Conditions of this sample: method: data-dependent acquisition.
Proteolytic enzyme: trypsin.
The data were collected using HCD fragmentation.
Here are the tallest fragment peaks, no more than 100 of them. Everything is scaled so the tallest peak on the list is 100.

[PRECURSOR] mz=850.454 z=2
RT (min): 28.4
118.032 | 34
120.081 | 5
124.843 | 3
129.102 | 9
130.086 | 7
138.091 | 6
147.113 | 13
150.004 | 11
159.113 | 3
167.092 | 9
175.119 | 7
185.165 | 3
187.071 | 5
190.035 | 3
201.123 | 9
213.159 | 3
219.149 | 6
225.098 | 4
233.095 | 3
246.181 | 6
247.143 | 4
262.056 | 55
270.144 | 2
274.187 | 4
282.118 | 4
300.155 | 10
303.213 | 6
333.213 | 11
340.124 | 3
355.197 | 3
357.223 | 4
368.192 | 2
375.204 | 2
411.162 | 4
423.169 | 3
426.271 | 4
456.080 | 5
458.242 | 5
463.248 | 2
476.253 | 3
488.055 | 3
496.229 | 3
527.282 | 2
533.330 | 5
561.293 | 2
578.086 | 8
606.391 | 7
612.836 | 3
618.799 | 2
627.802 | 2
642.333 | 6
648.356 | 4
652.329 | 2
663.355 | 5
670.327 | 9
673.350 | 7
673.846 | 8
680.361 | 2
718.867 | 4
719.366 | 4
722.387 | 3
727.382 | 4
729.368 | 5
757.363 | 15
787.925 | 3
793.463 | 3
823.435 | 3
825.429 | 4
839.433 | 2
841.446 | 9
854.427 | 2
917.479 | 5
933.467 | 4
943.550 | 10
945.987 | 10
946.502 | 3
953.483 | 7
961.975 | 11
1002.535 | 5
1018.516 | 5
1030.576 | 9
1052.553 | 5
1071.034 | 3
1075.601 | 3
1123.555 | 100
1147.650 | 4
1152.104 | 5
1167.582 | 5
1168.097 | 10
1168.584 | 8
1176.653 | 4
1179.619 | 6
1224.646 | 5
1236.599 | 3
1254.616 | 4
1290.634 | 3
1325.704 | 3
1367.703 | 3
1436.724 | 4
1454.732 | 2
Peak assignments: 120.08 (F immonium); 129.10 (y1-H2O); 130.09 (y1-NH3); 147.11 (y1); 219.15 (a2); 246.18 (y2); 247.14 (b2); 333.21 (y3); 375.20 (b3); 458.24 (b4-H2O); 476.25 (b4); 533.33 (y5); 612.84 (y11^2); 618.80 (b11-H2O^2); 627.80 (b11^2); 642.33 (a5); 648.36 (y6); 652.33 (b5-H2O); 663.36 (y12^2); 670.33 (b5); 718.87 (b13-H2O^2); 719.37 (b13-NH3^2); 727.38 (y13^2); 729.37 (a6); 757.36 (b6); 841.45 (precursor-H2O^2); 854.43 (b7); 943.55 (y9); 953.48 (b8); 1030.58 (y10); 1052.55 (b9); 1167.58 (b10); 1224.65 (y11); 1236.60 (b11-H2O); 1254.62 (b11); 1325.70 (y12); 1367.70 (b12); 1436.72 (b13-H2O); 1454.73 (b13)
Shortlist:
#1 VFQTH(cam)SPVVDSISVK, probability 90%
PTMs: carbamidomethylation on H5 | Theoretical neutral mass: 1698.8941 Da | Cleavages seen: 13 of 14 | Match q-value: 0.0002 | Order taken from the database: V1-F2